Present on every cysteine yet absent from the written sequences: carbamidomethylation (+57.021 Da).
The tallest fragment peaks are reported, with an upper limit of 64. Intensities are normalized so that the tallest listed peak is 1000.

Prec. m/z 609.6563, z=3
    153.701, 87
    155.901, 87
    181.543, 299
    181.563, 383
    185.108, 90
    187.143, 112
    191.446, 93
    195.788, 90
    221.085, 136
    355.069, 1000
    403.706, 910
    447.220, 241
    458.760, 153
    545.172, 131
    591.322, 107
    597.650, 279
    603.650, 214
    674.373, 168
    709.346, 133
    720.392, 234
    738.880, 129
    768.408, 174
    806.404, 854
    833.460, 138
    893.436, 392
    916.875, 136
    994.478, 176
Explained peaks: y5 (709.35) | y6 (806.40) | y6++ (403.71) | y7 (893.44) | y7++ (447.22) | y8 (994.48) | b6 (720.39) | b8-H2O++ (458.76) | a2 (187.14) | p-H2O+++ (603.65)
Suggested sequence: TLKETFLTSPEELYR
Posterior probability: 90%
Mods: none
Chemical formula: C83H131N19O27
Error: +0.5 ppm
Intensity explained: 49%
Bond coverage: 5 of 14
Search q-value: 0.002
Protein match: Activator of 90 kDa heat shock protein ATPase homolog 1 (Ahsa1, Q8BK64)
Measured neutral mass: 1825.947 Da

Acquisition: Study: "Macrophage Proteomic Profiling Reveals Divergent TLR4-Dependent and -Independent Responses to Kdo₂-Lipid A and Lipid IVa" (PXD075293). Sample source (organism): Mus musculus. Recorded for this sample: strain: immortalized bone-marrow-derived macrophages (iBMDM); material: cells; genotype: AOAH knockout; treatment: Pam3CSK4 priming then transfected Kdo2-lipid A (double stimulation); time: 6 h priming then 24 h transfection. Enzyme: trypsin. MS instrument: LTQ Orbitrap Elite | fragmentation: HCD.